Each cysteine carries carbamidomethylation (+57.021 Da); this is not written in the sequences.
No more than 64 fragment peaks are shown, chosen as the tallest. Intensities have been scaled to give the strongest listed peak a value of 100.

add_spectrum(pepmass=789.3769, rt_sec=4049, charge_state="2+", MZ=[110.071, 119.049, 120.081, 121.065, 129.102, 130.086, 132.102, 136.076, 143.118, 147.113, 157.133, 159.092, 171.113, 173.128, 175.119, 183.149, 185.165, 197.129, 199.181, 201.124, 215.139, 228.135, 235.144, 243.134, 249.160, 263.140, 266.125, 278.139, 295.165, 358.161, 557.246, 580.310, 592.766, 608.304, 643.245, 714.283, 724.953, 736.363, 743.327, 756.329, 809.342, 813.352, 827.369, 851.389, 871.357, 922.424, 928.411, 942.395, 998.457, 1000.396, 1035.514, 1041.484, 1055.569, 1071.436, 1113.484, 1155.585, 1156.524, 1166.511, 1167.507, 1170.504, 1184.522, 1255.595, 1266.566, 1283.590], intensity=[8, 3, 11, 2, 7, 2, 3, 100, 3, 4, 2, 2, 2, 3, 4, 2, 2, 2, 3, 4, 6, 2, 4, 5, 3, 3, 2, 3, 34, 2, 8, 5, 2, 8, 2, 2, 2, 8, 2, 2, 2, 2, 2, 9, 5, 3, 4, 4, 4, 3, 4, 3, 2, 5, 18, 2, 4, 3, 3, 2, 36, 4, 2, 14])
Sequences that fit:
- LEDLHQDFDAVYL, very high, 99%
Elemental formula: C72H104N16O24
Matched intensity: 75%
Bonds covered: 10 of 12
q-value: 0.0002
Ion assignments: imm. Y at 136.076, b10 at 1184.522, y2 at 295.165, b9 at 1113.484, b11 at 1283.590, imm. F at 120.081, b7 at 851.389, imm. H at 110.071, b5 at 608.304, b6 at 736.363, b9++ at 557.246, a2 at 215.139, b2 at 243.134, a5 at 580.310, a11 at 1255.595, internal-VY-CO at 235.144, a10 at 1156.524, b8 at 998.457, y1 at 132.102, b10-H2O iso1 at 1167.507, b10-H2O at 1166.511, internal-VY at 263.140, internal-AV-CO at 143.118, b3 at 358.161, internal-AV at 171.113, b10++ at 592.766, internal-HQ at 266.125, b11-NH3 at 1266.566

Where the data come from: Digestion of the proteins employed trypsin. Instrument = Orbitrap Exploris 480; fragmentation = HCD.